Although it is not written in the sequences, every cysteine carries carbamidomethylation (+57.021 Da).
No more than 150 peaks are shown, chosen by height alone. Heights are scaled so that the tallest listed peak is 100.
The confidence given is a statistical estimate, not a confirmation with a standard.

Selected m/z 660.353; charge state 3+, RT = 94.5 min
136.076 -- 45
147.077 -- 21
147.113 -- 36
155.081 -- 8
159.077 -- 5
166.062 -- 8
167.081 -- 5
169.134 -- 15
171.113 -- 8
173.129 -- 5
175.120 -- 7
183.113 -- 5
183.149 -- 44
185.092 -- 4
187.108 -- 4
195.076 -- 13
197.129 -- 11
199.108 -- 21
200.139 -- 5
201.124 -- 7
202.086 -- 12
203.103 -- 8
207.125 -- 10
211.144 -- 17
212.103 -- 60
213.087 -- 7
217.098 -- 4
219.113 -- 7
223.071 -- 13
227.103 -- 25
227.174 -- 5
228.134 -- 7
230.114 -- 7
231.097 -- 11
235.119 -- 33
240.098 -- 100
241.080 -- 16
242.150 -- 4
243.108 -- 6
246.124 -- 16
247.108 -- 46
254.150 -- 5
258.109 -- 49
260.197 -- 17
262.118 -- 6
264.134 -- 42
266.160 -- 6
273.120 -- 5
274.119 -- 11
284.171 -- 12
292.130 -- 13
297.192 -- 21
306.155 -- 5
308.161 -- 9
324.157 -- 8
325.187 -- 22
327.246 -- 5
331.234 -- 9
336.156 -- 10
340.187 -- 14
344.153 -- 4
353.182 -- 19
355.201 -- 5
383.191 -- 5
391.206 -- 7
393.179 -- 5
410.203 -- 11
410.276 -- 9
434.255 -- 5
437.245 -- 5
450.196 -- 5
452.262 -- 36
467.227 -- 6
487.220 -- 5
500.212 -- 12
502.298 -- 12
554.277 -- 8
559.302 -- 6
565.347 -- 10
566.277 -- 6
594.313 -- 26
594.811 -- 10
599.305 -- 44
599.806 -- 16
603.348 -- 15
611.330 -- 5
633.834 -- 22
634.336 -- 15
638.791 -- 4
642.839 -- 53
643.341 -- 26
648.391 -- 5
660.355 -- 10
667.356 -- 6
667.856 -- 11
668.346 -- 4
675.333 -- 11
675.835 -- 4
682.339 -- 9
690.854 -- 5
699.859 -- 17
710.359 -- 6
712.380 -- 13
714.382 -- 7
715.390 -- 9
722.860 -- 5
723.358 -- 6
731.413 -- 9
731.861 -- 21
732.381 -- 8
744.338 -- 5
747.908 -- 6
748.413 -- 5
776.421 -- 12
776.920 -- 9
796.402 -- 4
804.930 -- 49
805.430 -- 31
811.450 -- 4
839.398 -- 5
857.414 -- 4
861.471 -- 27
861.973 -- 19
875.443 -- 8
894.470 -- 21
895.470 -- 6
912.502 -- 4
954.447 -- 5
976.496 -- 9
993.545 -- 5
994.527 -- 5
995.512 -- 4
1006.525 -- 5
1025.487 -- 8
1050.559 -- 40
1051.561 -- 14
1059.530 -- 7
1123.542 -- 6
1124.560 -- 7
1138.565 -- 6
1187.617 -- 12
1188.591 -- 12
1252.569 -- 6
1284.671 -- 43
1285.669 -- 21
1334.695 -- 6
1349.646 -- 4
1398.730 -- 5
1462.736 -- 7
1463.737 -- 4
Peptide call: EQLGGPLPHGVYQTGNALK (confidence 99%)
PTMs: none
Molecular formula: C88H139N25O27
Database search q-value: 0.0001
From protein: Basement membrane proteoglycan (unc-52, Q06561)
Taxon: Caenorhabditis elegans
Residues the ladder does not order: E1-Q2, P6-L7, G15-N16
Peak labels: b2-18 = 240.098, int(GGP) = 212.103, y12^2 = 642.839, y16^2 = 804.930, b2 = 258.109, imm. Y = 136.076, int(PL-28) = 183.149, y12 = 1284.671, y10 = 1050.559, y1 = 147.113, int(PH) = 235.119, y16^2 13C = 805.430, y17^2 = 861.471, y12^2 13C = 643.341, y11^2 = 594.313, int(LGGP) = 325.187, y12-18^2 = 633.834, y8 = 894.470, y12 13C = 1285.669, y17^2 13C = 861.973, b3-18 = 353.182, y2 = 260.197, int(PL) = 211.144, b2-17 = 241.080, y12-18^2 13C = 634.336, y6 = 603.348, y10 13C = 1051.561, y15^2 = 776.421, y5 = 502.298, y11 = 1187.617, b4-18 = 410.203, y11^2 13C = 594.811, int(PH-28) = 207.125, parent^3 = 660.355, y15^2 13C = 776.920, y3 = 331.234, y7 = 731.413, int(LG) = 171.113, int(GP) = 155.081, y7-17 = 714.382, int(PHGV) = 391.206, a2 = 230.114, int(LGG) = 228.134, y8 13C = 895.470, y14^2 = 747.908, b5-18 = 467.227, int(GNA) = 243.108, int(TGN) = 273.120, y9 = 993.545, int(TG) = 159.077, int(YQT) = 393.179, int(YQTG) = 450.196, y14^2 13C = 748.413, int(QL) = 242.150
Likely also present: QYPEPIEM[Oxidation]TYM[Oxidation]LPAHK/3 at m/z 660.65, with y2 = 284.171, b2 = 292.130, y4 = 452.262, y5 = 565.347, y6 = 712.380, y7 = 875.443, y8 = 976.496, y10 = 1252.569

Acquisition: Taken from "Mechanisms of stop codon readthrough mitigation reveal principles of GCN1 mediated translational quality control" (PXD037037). The study covers Caenorhabditis elegans and Homo sapiens. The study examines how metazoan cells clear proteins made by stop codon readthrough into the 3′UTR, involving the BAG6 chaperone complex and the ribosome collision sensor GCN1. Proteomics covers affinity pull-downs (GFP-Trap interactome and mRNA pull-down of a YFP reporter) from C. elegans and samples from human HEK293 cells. Proteins were proteolysed with trypsin. Acquisition: HCD on Q Exactive HF.